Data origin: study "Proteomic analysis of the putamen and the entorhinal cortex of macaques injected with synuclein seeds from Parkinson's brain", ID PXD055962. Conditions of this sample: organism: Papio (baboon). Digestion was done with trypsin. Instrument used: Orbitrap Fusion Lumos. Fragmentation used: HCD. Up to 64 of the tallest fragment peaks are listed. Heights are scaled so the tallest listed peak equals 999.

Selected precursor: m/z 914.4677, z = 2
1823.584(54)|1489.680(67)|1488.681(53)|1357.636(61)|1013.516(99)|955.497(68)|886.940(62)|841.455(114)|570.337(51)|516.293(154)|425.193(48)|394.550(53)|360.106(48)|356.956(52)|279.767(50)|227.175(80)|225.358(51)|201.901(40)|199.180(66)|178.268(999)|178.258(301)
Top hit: ILIMDTGENPEVPFPR
Assignment confidence: highly likely, 90%
PTMs: none; Formula: C82H130N20O25S; Theoretical neutral mass: 1826.9237 Da; Error: -1.5 ppm; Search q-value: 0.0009; From protein: V-type proton ATPase subunit a (ATP6V0A1, A0A2I3LMH7); Observed mass: 1826.921 Da; Order not fixed by the main ion series: D5-E8, P10-V12, P13-R16
Fragment assignments:
1823.584(54) <unassigned>|1489.680(67) <y13 M+1>|1488.681(53) <y13>|1357.636(61) <y12>|1013.516(99) <unassigned>|955.497(68) <y8>|886.940(62) <unassigned>|841.455(114) <y7>|570.337(51) <unassigned>|516.293(154) <y4>|425.193(48) <unassigned>|394.550(53) <unassigned>|360.106(48) <unassigned>|356.956(52) <unassigned>|279.767(50) <unassigned>|227.175(80) <b2>|225.358(51) <unassigned>|201.901(40) <unassigned>|199.180(66) <a2>|178.268(999) <unassigned>|178.258(301) <unassigned>